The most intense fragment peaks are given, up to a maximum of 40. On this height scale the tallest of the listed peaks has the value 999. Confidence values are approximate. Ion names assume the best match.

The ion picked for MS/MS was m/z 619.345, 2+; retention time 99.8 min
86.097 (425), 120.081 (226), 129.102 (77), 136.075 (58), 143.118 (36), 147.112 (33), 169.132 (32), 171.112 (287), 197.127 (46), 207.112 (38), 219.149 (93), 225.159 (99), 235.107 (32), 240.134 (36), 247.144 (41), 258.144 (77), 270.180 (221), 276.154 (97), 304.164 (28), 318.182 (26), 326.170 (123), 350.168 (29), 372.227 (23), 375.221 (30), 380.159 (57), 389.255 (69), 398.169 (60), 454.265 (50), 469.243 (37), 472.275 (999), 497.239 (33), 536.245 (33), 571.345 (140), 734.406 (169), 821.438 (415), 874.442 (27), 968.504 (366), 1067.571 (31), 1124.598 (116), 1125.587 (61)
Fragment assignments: Imm-L/I = 86.10, Imm-F = 120.08, y1-H2O = 129.10, Imm-Y = 136.08, a2 = 143.12, y1 = 147.11, internal VP-CO = 169.13, b2 = 171.11, internal VP = 197.13, internal FS-CO = 207.11, internal VF-CO = 219.15, internal FS = 235.11, internal VF = 247.14, y2-H2O = 258.14, b3 = 270.18, y2 = 276.15, internal GVF = 304.16, internal PVE = 326.17, internal SYV = 350.17, y3 = 375.22, internal FSY-H2O = 380.16, internal FSY = 398.17, y4-H2O = 454.27, y4 = 472.28, internal VFSY = 497.24, y5 = 571.35, y6 = 734.41, y7 = 821.44, y8 = 968.50, y9 = 1067.57, y10 = 1124.60
Putative peptide: IGVFSYVPVEK 99%
Formula: C60H92N12O16
Calculated mass: 1236.6754 Da
Matched intensity: 92%
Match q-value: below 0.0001
Species: Bacillus atrophaeus
Observed mass: 1236.675 Da
Order taken from the database: none

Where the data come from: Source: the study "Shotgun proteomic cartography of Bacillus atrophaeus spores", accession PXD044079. In terms of species, the sample is from Bacillus atrophaeus ATCC 9372. Sample details: strain: ATCC 9372; material: spores; extract: SDS-PAGE single band, trypsin digest. Peptides were produced with trypsin as the protease. MS used: Q Exactive HF.